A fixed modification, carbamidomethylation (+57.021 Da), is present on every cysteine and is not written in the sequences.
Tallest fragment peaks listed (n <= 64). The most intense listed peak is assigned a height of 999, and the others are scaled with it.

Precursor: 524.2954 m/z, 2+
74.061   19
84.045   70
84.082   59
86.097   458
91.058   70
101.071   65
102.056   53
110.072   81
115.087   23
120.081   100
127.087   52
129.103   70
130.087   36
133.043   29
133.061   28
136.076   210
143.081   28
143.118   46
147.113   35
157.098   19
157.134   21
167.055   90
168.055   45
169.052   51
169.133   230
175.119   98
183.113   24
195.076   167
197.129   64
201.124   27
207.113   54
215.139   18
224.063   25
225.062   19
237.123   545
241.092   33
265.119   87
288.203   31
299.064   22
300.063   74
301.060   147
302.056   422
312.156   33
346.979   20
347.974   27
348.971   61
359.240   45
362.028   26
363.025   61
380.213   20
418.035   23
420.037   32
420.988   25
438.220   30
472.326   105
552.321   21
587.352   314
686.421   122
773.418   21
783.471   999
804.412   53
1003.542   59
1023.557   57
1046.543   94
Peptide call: TYPVDIAIR - 99%
PTMs: none | Molecular formula: C48H78N12O14 | Precursor mass error: +0.2 ppm | Explained intensity: 55% | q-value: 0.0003 | Precursor neutral mass: 1046.576 Da
Matched peaks:
74.061   19 a1
84.045   70 none
84.082   59 none
86.097   458 imm. L/I
91.058   70 none
101.071   65 none
102.056   53 none
110.072   81 none
115.087   23 none
120.081   100 none
127.087   52 none
129.103   70 none
130.087   36 none
133.043   29 none
133.061   28 none
136.076   210 imm. Y
143.081   28 none
143.118   46 none
147.113   35 none
157.098   19 none
157.134   21 none
167.055   90 none
168.055   45 none
169.052   51 none
169.133   230 int PV-CO
175.119   98 y1
183.113   24 none
195.076   167 none
197.129   64 int PV
201.124   27 none
207.113   54 none
215.139   18 none
224.063   25 none
225.062   19 none
237.123   545 a2
241.092   33 none
265.119   87 b2
288.203   31 y2
299.064   22 none
300.063   74 none
301.060   147 none
302.056   422 none
312.156   33 int PVD
346.979   20 none
347.974   27 none
348.971   61 none
359.240   45 y3
362.028   26 none
363.025   61 none
380.213   20 none
418.035   23 none
420.037   32 none
420.988   25 none
438.220   30 none
472.326   105 y4
552.321   21 none
587.352   314 y5
686.421   122 y6
773.418   21 none
783.471   999 y7
804.412   53 none
1003.542   59 none
1023.557   57 none
1046.543   94 none

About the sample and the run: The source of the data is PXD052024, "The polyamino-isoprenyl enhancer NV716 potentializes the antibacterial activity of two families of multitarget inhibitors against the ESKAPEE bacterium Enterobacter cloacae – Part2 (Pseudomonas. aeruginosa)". Source species: Pseudomonas aeruginosa BWHPSA046. Proteins were proteolysed with trypsin. Analysis was carried out on Q Exactive Plus. Fragment peaks have been charge-reduced to 1+ wherever their charge could be determined.